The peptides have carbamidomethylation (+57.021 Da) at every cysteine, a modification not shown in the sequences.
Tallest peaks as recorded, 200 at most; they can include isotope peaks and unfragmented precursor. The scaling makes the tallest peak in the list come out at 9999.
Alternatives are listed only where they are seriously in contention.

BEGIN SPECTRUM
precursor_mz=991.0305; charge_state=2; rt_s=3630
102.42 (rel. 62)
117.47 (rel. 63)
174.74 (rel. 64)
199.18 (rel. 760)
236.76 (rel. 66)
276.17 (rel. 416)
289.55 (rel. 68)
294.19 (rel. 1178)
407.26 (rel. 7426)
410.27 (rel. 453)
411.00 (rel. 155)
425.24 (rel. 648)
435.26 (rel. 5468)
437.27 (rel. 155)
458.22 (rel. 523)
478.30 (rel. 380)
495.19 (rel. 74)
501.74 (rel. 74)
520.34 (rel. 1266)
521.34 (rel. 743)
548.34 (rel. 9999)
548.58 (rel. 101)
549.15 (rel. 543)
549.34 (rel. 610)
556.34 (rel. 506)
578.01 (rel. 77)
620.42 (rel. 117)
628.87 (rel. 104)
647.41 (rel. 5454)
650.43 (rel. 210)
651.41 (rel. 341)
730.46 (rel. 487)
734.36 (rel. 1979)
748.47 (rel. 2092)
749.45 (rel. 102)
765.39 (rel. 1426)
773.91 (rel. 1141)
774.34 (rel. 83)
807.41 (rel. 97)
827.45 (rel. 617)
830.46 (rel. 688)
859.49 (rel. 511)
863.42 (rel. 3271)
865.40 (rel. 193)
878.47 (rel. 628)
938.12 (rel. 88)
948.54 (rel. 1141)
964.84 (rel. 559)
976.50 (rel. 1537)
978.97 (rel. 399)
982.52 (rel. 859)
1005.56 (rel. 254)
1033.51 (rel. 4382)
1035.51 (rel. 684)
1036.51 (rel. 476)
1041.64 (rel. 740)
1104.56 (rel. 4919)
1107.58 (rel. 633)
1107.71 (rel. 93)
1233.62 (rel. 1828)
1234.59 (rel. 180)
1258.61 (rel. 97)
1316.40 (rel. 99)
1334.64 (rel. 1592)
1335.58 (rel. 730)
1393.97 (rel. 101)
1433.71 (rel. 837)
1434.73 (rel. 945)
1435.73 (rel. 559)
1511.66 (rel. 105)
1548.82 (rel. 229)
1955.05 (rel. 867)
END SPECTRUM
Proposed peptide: [Gln->pyro-Glu]-QPIILVTEAGLEEETVTR (confidence 0.99)
PTMs: cyclisation to pyroglutamate on the N-terminus
Chemical formula: C87H145N21O31
Calculated monoisotopic mass: 1980.0415 Da
Precursor error: +2.5 ppm
Bonds covered: 11 of 17
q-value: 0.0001
Organism: Flavobacterium johnsoniae
Observed mass: 1980.046 Da
Peaks accounted for: y2 (276.17), y6 (734.36), y7 (863.42), y8 (976.50), y9 (1033.51), y10 (1104.56), y11 (1233.62), y12 (1334.64), y13 (1433.71), y14++ (773.91), y15++ (830.46), b4 (435.26), b5 (548.34), b6 (647.41), b7 (748.47), b9 (948.54), b10 (1005.56), y14-NH3++ (765.39), y16-NH3++ (878.47), b7-H2O (730.46), b8-H2O (859.49), a3 (294.19), a4 (407.26), precursor-NH3++ (982.52), b5 iso1 (549.34)

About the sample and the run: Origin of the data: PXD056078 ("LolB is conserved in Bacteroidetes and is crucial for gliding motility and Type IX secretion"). Sample: Flavobacterium johnsoniae. The enzyme used for digestion was trypsin. Source instrument: timsTOF Pro.